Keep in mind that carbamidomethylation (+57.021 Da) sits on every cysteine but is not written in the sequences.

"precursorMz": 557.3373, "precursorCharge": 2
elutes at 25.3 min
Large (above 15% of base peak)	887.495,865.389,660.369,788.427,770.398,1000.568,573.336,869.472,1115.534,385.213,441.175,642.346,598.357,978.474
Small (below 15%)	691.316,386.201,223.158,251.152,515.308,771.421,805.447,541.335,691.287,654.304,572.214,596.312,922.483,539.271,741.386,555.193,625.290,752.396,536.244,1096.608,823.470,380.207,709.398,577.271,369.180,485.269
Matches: {"IIVQSGLQQK": 0.99}
PTMs: none; Error: +4.2 ppm; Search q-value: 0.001; Observed mass: 1112.660 Da; Order not fixed by the main ion series: L7-K10
Ions assigned:
386.20 → y3-17
541.34 → b5
573.34 → y5
598.36 → b6
660.37 → y6
788.43 → y7
887.50 → y8
Further peaks fit a co-eluting peptide: HLPNDNMFK, 2+, precursor 558.27. Ions: b2 251.15, b5 577.27, b6 691.32, y7 865.39, y8 978.47

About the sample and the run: The biological source of the sample is Adineta vaga. Recorded for this sample: material: whole animal soluble protein extract. Peptides were produced with trypsin as the protease. Mass spectrometer: timsTOF Pro.